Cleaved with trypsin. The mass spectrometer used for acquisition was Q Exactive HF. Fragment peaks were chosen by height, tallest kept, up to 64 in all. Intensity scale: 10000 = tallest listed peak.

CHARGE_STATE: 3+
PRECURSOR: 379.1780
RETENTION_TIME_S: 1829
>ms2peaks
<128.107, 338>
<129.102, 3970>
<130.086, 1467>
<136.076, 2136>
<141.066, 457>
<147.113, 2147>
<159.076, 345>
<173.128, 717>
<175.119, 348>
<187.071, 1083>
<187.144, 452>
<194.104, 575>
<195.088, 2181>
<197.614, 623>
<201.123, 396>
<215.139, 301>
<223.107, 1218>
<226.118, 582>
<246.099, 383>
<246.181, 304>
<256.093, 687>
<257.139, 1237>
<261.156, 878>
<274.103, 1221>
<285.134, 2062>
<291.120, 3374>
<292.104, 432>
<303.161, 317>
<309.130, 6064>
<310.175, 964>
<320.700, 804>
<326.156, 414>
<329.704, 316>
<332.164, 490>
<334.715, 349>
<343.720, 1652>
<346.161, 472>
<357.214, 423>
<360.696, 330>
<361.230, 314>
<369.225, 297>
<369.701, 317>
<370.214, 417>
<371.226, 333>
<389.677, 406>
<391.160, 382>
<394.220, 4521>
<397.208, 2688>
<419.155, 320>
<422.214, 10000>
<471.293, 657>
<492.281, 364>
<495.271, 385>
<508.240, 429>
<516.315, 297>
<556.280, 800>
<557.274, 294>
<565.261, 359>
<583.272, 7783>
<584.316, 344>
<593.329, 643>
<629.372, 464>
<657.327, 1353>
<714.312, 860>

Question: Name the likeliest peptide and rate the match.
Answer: HGNIMGESYK
Probability correct: 0.99

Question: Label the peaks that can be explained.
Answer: {"y1": 147.113, "y2": 310.175, "y3": 397.208, "y5": 583.272, "y6": 714.312, "b2": 195.088, "b3": 309.130, "b4": 422.214, "y1-H2O": 129.102, "y1-NH3": 130.086, "y4-H2O": 508.240, "y5-H2O": 565.261, "b3-H2O": 291.120, "b3-NH3": 292.104, "a4": 394.220, "internal-GE-CO": 159.076, "internal-GE": 187.071, "internal-GES-H2O": 256.093, "internal-GES": 274.103, "Imm-Y": 136.076}

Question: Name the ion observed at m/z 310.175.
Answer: m/z 310.175 is assigned as y2, that is, the last 2 residues (YK), charge 1+.